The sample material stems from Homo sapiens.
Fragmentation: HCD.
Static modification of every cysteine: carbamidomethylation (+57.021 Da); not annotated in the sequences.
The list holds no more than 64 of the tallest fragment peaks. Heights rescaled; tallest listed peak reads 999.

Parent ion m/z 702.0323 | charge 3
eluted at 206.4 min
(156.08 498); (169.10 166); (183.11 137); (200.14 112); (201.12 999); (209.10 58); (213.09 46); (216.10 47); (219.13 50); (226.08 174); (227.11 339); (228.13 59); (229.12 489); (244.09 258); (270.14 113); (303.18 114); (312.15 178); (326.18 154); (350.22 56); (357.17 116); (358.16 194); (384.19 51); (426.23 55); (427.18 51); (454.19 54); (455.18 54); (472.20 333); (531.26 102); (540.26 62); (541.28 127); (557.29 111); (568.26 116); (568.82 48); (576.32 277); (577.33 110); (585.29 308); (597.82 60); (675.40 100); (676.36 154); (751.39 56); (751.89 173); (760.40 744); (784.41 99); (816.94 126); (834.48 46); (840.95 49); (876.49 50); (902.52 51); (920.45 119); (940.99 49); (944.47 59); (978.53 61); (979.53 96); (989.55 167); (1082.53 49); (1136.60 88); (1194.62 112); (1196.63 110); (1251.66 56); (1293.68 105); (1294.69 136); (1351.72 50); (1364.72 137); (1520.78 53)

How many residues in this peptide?
It has 19 residues.

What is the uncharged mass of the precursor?
2103.075 Da; that is (m/z − 1.00728) times 3.

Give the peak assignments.
y1 +H: 156.08
y2 +A: 227.11
y3 +V: 326.18
y5 +HL: 576.32
y6 +V: 675.40
y8 +NL: 902.52
y9 +S: 989.55
y10(2+) +F: 568.82
y12 +TN: 1351.72
y12(2+): 676.36
y14(2+) +PA: 760.40
y15(2+) +L: 816.94
b2 +DL: 229.12
b3 +E: 358.16
b4 +N: 472.20
b5 +L: 585.29
y2-18: 209.10
y14-18(2+): 751.39
y14-17(2+): 751.89
b4-18: 454.19
b4-17: 455.18
b5-17: 568.26
a2: 201.12
a5: 557.29
int. PA: 169.10
int. NL-28: 200.14
int. TN: 216.10
int. EN-18: 226.08
int. NL: 228.13
int. EN: 244.09
int. PAT: 270.14
int. LVH: 350.22
int. LEN: 357.17
int. PATN: 384.19
int. PATNF: 531.26

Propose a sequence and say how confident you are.
DLENLPATNFSNLVHLVAH [99%]

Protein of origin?
Nucleolar MIF4G domain-containing protein 1 (NOM1, Q5C9Z4), residues 735 to 753.

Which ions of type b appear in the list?
b2, b3, b4 and b5.

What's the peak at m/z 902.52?
At m/z 902.52: y8, corresponding to the last 8 residues (NLVHLVAH), charge 1+.